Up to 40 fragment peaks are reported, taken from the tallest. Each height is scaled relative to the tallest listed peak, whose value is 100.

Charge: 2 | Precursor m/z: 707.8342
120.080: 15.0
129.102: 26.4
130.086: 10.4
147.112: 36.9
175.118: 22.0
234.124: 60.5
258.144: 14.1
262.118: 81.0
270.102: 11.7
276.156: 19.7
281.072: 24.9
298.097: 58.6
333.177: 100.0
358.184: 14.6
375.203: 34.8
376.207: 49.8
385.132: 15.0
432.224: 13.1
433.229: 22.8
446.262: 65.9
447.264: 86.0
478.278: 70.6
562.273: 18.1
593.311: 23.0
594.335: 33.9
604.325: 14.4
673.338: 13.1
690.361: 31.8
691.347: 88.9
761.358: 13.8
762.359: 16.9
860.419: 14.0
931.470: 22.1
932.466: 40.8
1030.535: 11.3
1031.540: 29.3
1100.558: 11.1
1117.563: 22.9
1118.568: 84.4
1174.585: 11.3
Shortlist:
#1 C[+57.0215]HSVAVSPC[+57.0215]IER (very likely)
Modifications: carbamidomethylation on C1 and carbamidomethylation on C9 | Mass error: +3.2 ppm | Share of listed intensity explained: 14% | Backbone bonds with an ion: 6 of 11 | Protein: N-myc-interactor (Nmi, O35309) | Position in protein: 231-242 | Protein's organism: Mus musculus
Fragment annotation: 175.118 is y1 | 270.102 is a2 | 298.097 is b2 | 385.132 is b3 | 761.358 is y6 | 860.419 is y7 | 931.470 is y8 | 1030.535 is y9 | 1117.563 is y10

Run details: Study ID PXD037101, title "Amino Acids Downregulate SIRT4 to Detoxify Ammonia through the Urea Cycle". This one is from Mus musculus. Recorded for this sample: material: liver; extract: carbamyl-lysine peptide immunoenrichment. Enzyme: trypsin. The fragmentation method was HCD, and the measurements were made on Orbitrap Fusion Lumos.